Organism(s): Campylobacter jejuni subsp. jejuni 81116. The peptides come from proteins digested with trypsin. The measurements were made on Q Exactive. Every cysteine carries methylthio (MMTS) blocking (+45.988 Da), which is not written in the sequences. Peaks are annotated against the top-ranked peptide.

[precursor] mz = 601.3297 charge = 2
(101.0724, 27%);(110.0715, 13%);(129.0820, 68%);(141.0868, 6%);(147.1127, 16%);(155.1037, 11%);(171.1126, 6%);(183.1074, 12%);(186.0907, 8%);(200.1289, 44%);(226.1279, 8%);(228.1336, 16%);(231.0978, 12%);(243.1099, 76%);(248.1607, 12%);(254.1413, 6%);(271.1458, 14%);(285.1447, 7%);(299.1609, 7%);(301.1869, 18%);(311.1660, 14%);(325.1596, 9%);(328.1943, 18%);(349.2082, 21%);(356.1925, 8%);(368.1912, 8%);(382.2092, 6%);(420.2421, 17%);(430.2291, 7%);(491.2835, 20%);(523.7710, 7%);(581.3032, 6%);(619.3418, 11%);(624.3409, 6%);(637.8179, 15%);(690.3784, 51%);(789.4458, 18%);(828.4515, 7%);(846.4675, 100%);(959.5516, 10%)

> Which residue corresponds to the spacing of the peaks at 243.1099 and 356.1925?
The residue matching the gap of 113.0826 is leucine or isoleucine (L/I), residue mass 113.0841.

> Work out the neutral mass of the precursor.
Result 1200.645 Da; calc: (m/z − 1.00728) × 2.

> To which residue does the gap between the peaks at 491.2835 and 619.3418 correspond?
A gap of 128.0583 fits glutamine (Q), residue mass 128.0586.

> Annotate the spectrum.
101.0724 is a2 | 147.1127 is y1 | 171.1126 is int. IG | 228.1336 is int. NI | 243.1099 is b3 | 248.1607 is y2 | 349.2082 is y3 | 356.1925 is b4 | 420.2421 is y4 | 491.2835 is y5 | 619.3418 is y6 | 690.3784 is y7 | 789.4458 is y8 | 828.4515 is y9-H2O | 846.4675 is y9 | 959.5516 is y10

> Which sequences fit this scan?
GANIGVAQAATTK
How sure: 99%

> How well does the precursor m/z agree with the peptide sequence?
Error in ppm: -1.2 (calculated m/z 601.3304).

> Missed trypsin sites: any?
It has none.